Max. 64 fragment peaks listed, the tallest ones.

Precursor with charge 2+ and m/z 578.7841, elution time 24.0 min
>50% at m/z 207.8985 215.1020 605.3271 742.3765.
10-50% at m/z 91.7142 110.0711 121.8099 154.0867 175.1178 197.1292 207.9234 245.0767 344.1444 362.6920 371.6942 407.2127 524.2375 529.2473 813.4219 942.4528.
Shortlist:
  VDEAHSITER, very high
PTMs: none; Molecular formula: C47H77N15O19; Monoisotopic mass: 1155.5520 Da; Intensity explained: 73%; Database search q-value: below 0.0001; Order taken from the database: S6-E9
Annotated peaks: 110.0711 (imm(H)) | 175.1178 (y1) | 215.1020 (b2) | 245.0767 (internal-DE) | 344.1444 (b3) | 362.6920 (y6-H2O++) | 371.6942 (y6++) | 407.2127 (y7++) | 529.2473 (y9++) | 605.3271 (y5) | 742.3765 (y6) | 813.4219 (y7) | 942.4528 (y8)

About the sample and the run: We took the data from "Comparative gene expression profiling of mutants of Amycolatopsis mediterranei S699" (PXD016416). Sample origin: Amycolatopsis mediterranei S699. Conditions of this sample: material: cells. Digestion: trypsin. Acquisition was done on Q Exactive.